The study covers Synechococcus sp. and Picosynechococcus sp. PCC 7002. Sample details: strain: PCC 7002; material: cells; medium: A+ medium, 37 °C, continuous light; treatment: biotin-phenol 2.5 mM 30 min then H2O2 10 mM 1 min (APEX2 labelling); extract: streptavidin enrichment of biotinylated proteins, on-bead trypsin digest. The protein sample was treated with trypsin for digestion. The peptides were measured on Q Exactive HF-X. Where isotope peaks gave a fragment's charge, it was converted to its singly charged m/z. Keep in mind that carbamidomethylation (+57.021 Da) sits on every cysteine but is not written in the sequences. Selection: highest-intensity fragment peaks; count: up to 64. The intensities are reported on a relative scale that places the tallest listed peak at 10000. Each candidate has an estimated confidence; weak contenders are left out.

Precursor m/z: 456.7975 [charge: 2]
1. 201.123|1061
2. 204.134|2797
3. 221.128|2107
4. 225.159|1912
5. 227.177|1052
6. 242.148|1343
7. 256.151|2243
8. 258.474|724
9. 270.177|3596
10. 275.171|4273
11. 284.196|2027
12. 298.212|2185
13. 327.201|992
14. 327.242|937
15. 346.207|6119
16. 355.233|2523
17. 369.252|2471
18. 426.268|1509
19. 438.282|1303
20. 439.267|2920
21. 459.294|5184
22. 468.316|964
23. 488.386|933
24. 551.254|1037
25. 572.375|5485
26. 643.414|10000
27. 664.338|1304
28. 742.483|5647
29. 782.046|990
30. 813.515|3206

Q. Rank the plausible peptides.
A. VAVAILAAGK (confidence 0.99)

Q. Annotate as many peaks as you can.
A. {"204.134": "y2", "275.171": "y3", "346.207": "y4", "459.294": "y5", "572.375": "y6", "643.414": "y7", "742.483": "y8", "813.515": "y9", "270.177": "b3", "227.177": "IL internal", "242.148": "AVA internal", "284.196": "VAI internal", "298.212": "AIL internal", "355.233": "AVAI internal", "369.252": "AILA internal"}

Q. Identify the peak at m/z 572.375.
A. m/z 572.375: y6, the last 6 residues (ILAAGK), charge 1+.

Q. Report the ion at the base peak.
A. m/z 643.414 = y7; the last 7 residues (AILAAGK), charge 1+.